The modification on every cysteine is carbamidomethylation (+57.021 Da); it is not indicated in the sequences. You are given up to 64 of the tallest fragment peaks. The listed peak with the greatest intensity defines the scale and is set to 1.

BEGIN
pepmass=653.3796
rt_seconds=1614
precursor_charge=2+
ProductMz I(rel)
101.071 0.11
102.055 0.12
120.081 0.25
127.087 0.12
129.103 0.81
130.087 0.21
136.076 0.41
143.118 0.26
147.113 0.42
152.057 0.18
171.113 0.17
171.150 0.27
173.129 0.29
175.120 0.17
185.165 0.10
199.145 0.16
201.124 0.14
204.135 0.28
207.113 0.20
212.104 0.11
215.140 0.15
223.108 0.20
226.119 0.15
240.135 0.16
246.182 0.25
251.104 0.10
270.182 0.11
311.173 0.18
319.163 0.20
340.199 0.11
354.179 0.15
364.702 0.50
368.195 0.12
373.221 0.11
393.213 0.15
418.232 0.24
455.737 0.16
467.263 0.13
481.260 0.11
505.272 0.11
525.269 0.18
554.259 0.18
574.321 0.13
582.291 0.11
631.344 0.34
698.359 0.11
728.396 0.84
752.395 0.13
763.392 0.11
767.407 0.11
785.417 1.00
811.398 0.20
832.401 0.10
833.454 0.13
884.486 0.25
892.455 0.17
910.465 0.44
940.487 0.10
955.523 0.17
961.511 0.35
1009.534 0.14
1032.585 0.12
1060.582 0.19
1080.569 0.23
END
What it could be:
- TVRYELAQVVK (prob. 99%)
Molecular formula: C59H100N16O17
Explained intensity: 27%
Cleavages seen: 5 of 10
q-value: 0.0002
Observed mass: 1304.745 Da
Order taken from the database: T1-V2, R3-A7
Explained peaks: 101.071 -> imm Q; 102.055 -> imm E; 129.103 -> y1-H2O+; 130.087 -> y1-NH3+; 136.076 -> imm Y; 147.113 -> y1+; 173.129 -> a2+; 201.124 -> b2+; 246.182 -> y2+; 340.199 -> b3-NH3+; 481.260 -> b8++; 833.454 -> b7+; 961.511 -> b8+; 1032.585 -> a9+; 1060.582 -> b9+

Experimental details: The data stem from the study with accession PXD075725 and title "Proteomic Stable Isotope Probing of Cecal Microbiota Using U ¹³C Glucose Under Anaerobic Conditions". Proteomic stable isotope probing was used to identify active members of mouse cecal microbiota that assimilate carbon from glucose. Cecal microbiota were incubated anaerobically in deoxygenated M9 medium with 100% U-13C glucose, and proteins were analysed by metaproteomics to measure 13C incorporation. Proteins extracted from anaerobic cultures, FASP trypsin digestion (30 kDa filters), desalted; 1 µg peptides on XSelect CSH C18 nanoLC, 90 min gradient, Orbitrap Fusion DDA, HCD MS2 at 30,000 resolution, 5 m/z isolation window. Recorded for this sample: organism: mouse cecal microbiota; treatment: 100% U-13C glucose labelling; medium: deoxygenated M9 medium with 0.3 g/L sodium thioglycolate; setting: anaerobic incubation. The peptides come from proteins digested with trypsin. Setup: Orbitrap Fusion Lumos, HCD.